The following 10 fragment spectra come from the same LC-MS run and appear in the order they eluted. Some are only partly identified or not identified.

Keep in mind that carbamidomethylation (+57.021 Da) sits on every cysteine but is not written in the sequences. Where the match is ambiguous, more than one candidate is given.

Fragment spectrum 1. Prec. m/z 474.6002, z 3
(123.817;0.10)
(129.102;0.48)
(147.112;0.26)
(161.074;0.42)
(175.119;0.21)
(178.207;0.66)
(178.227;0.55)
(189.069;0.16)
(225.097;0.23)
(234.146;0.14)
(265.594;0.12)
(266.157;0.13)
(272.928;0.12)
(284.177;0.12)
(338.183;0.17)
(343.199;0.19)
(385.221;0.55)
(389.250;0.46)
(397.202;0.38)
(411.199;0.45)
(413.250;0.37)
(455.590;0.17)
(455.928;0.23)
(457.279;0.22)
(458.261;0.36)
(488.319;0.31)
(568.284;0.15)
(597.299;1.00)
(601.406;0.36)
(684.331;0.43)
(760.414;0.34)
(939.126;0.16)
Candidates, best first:
#1 LRDPDSHIVK[+114.0429]K (98%)
Organism: Homo sapiens
Order taken from the database: L1-D3, P4-D5
Marked peaks:
  147.112 y1
  389.250 y2
  488.319 y3
  601.406 y4
  413.250 y6 2+
  385.221 b3
  597.299 b5
  684.331 b6
  411.199 b7 2+
  129.102 y1-H2O
  225.097 int SH
  338.183 int SHI

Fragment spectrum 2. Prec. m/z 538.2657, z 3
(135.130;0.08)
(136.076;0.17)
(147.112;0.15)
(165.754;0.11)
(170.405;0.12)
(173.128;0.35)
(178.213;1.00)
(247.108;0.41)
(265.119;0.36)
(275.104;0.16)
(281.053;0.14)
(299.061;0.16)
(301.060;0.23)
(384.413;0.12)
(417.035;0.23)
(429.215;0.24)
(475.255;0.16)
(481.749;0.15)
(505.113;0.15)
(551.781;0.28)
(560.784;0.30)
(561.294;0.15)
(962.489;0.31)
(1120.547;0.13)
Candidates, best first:
#1 EYSIGTGSTK[+114.0429]QEAK (85%)
Organism: Homo sapiens
Order taken from the database: E1-I4, G5-T6, G7-K10, Q11-A13
Marked peaks:
  147.112 y1
  475.255 y4
  962.489 y8
  481.749 y8 2+
  1120.547 y10
  560.784 y10 2+
  551.781 y10-H2O 2+
  275.104 b2-H2O
  265.119 a2
  136.076 Y immonium

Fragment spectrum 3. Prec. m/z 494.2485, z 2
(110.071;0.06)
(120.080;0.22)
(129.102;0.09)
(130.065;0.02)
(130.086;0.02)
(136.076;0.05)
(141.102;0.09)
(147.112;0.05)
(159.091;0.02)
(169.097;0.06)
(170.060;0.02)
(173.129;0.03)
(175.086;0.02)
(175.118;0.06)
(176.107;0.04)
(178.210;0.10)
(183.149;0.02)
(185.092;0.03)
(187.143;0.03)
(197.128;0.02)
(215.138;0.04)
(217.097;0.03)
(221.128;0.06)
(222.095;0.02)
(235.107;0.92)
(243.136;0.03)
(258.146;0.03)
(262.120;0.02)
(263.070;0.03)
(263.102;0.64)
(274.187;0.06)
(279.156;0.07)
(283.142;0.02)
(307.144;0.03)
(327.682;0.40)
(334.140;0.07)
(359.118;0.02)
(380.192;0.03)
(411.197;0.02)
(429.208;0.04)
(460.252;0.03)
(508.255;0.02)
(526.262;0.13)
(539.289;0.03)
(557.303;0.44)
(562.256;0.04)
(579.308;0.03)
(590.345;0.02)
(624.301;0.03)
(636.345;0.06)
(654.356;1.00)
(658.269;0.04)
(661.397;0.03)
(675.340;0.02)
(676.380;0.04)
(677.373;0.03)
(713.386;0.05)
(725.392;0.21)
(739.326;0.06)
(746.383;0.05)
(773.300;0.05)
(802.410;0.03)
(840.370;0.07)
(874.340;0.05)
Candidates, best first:
#1 DFAPPGQQK (99%)
Organism: Homo sapiens
Order taken from the database: D1-F2, G6-Q8
Marked peaks:
  147.112 y1
  460.252 y4
  557.303 y5
  279.156 y5 2+
  654.356 y6
  327.682 y6 2+
  725.392 y7
  263.102 b2
  334.140 b3
  129.102 y1-H2O
  130.086 y1-NH3
  258.146 y2-NH3
  235.107 a2
  141.102 int AP-CO
  169.097 int AP
  283.142 int PGQ
  380.192 int PPGQ
  411.197 int PGQQ
  508.255 int PPGQQ
  120.080 F immonium

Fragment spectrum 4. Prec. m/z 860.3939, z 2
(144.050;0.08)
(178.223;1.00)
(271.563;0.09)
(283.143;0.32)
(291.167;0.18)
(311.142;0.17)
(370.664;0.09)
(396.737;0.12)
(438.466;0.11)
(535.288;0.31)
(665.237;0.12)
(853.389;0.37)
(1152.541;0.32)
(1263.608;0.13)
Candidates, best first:
#1 YFEQGK[+114.0429]GTCPFGSK (90%)
Organism: Homo sapiens
Order taken from the database: Y1-F2, E3-Q4, G5-K6, G7-C9, P10-F11, G12-K14
Marked peaks:
  291.167 y3
  535.288 y5
  853.389 y8
  1152.541 y10
  311.142 b2
  283.143 a2

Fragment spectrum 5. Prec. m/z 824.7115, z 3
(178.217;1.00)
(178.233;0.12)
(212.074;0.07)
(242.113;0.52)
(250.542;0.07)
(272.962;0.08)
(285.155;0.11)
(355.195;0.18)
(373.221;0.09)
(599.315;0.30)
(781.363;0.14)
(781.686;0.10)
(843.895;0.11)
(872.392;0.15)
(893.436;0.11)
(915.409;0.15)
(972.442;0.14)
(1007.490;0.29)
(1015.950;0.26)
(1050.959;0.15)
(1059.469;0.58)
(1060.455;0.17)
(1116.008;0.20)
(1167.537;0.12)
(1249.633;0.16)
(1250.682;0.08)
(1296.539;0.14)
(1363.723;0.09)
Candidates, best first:
#1 [+42.0106]-AQISSNSGFK[+114.0429]ECPSSHPEPTR (99%)
Organism: Homo sapiens
Order taken from the database: A1-Q2, S7-K10, P13-H16, P17-E18, P19-R21
Marked peaks:
  373.221 y3
  599.315 y5
  1007.490 y9
  1167.537 y10
  1296.539 y11
  915.409 y15 2+
  972.442 y16 2+
  1015.950 y17 2+
  1059.469 y18 2+
  1116.008 y19 2+
  242.113 b2
  355.195 b3
  1050.959 y18-NH3 2+

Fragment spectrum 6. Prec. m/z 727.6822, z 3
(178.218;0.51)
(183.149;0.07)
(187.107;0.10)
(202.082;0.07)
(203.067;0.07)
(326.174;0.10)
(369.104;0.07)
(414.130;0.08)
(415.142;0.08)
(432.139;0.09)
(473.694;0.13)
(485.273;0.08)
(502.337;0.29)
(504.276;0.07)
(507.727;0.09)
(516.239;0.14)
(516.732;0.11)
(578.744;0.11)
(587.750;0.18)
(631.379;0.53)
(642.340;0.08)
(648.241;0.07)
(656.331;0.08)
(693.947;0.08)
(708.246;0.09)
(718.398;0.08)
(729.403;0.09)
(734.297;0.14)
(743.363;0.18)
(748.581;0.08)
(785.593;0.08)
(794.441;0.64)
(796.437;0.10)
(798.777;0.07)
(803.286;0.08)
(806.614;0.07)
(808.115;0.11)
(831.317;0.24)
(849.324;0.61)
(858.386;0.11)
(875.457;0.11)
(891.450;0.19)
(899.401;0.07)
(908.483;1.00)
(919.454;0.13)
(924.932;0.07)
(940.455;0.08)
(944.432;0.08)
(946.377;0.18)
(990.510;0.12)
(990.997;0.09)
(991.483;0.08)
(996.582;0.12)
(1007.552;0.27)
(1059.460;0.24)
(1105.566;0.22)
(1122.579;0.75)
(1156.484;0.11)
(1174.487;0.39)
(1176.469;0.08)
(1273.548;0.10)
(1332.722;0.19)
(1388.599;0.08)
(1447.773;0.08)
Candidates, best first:
#1 GGSDDSSKDPIDVNYEK[+114.0429]LK (98%)
Organism: Homo sapiens
Order taken from the database: G1-S3, S6-K8, K17-K19
Marked peaks:
  502.337 y3
  631.379 y4
  794.441 y5
  908.483 y6
  1007.552 y7
  504.276 y7 2+
  1122.579 y8
  1332.722 y10
  875.457 y14 2+
  202.082 b3
  432.139 b5
  734.297 b8
  849.324 b9
  946.377 b10
  473.694 b10 2+
  1059.460 b11
  1174.487 b12
  587.750 b12 2+
  1273.548 b13
  891.450 y6-NH3
  1105.566 y8-NH3
  414.130 b5-H2O
  831.317 b9-H2O
  1156.484 b12-H2O
  578.744 b12-H2O 2+
  203.067 int SD
  326.174 int DPI
  485.273 int EK[+114.0429]L

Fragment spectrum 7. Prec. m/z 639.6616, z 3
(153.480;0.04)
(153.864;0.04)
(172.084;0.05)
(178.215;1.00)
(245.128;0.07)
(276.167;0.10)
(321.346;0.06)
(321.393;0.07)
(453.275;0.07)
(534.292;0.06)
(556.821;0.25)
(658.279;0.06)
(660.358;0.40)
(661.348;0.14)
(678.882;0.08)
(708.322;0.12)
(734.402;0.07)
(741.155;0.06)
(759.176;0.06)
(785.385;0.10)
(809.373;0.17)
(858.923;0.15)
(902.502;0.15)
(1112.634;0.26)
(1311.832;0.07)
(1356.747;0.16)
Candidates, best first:
#1 SSGSNQPFPIK[+114.0429]PLSESK (90%)
Organism: Homo sapiens
Order taken from the database: S1-Q6, P9-I10, P12-K17
Marked peaks:
  660.358 y6
  902.502 y7
  1112.634 y9
  556.821 y9 2+
  1356.747 y11
  678.882 y11 2+
  658.279 b7
  734.402 y12-NH3 2+

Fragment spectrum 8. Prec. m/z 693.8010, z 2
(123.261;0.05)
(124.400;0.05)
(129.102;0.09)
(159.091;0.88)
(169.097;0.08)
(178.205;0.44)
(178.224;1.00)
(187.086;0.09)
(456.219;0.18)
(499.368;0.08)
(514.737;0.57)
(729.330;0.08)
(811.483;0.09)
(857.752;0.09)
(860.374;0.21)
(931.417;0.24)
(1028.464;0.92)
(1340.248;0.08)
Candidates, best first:
#1 DGWPAMCIHGDK (90%)
Organism: Homo sapiens
Order taken from the database: D1-W3, C7-I8, H9-K12
Marked peaks:
  456.219 y4
  729.330 y6
  860.374 y7
  931.417 y8
  1028.464 y9
  514.737 y9 2+
  129.102 y1-H2O
  169.097 int PA
  159.091 W immonium

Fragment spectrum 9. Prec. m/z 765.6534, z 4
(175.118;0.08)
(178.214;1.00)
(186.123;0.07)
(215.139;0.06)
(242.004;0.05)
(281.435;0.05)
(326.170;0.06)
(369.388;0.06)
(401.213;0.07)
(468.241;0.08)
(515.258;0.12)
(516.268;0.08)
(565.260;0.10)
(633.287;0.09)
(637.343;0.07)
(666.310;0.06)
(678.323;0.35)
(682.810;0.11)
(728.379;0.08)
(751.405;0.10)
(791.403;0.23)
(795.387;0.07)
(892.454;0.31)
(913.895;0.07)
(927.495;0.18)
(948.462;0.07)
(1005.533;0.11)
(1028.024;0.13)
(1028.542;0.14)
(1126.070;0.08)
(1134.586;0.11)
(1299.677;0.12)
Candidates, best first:
#1 K[+114.0429]IEQDTDTKITISPLQELTLYNPER (55%)
#2 KIEQDTDTK[+114.0429]ITISPLQELTLYNPER (35%)
Localization is not certain.
Organism: Homo sapiens
Marked peaks (best match):
  175.118 y1
  401.213 y3
  515.258 y4
  678.323 y5
  791.403 y6
  892.454 y7
  1005.533 y8
  1134.586 y9
  1028.024 b17 2+
  728.379 y12-NH3 2+
  468.241 b3-NH3

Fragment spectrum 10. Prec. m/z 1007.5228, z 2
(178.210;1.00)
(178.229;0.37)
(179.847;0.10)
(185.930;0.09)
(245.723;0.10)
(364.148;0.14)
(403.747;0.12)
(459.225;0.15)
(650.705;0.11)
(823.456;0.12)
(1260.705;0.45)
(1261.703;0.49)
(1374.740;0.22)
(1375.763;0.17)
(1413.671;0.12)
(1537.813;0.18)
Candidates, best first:
#1 DFTIYNPNLLTASK[+114.0429]FR (90%)
Organism: Homo sapiens
Order taken from the database: D1-T3, P7-L10, T11-R16
Marked peaks:
  823.456 y6
  1260.705 y10
  1374.740 y11
  1537.813 y12
  364.148 b3
  459.225 b4-H2O
  1261.703 y10 13C

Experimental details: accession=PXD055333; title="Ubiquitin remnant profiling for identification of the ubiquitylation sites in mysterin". Origin (species): Homo sapiens. The sample: strain: HEK293T; material: cells; genotype: mysterin RING finger and ATPase mutant (H4014N/K2426A/K2775A) overexpression; extract: K-ε-GG ubiquitin remnant peptide enrichment. Proteins were subjected to digestion with trypsin. Fragmentation was carried out by HCD, with Orbitrap Fusion Lumos as the instrument.